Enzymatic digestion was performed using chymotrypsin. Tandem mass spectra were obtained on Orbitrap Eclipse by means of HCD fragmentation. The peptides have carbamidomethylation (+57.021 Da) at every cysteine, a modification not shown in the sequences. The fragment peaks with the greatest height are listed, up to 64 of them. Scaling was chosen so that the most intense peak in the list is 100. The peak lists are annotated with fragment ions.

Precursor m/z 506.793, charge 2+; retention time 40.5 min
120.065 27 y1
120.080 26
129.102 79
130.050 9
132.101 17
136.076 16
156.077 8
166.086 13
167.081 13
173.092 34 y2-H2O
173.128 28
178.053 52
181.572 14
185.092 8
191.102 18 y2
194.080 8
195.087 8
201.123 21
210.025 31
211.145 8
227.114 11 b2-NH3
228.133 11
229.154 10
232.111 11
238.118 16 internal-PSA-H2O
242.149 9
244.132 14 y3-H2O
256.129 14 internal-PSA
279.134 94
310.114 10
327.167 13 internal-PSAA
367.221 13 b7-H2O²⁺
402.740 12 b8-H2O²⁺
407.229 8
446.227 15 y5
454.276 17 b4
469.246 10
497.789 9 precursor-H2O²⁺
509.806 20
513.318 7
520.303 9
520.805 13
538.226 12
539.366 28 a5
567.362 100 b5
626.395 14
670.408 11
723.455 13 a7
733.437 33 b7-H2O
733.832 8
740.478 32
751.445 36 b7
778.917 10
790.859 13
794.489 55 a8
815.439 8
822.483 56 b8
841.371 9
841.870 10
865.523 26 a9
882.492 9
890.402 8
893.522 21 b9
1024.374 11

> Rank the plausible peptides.
SRPLLPSAAT
Confidence: high, 99%

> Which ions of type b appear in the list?
b4, b5, b7, b8 and b9.

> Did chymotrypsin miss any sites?
1 (after L4).

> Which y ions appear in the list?
y1, y2 and y5.

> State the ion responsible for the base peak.
m/z 567.362: b5, the first 5 residues (SRPLL), charge 1+.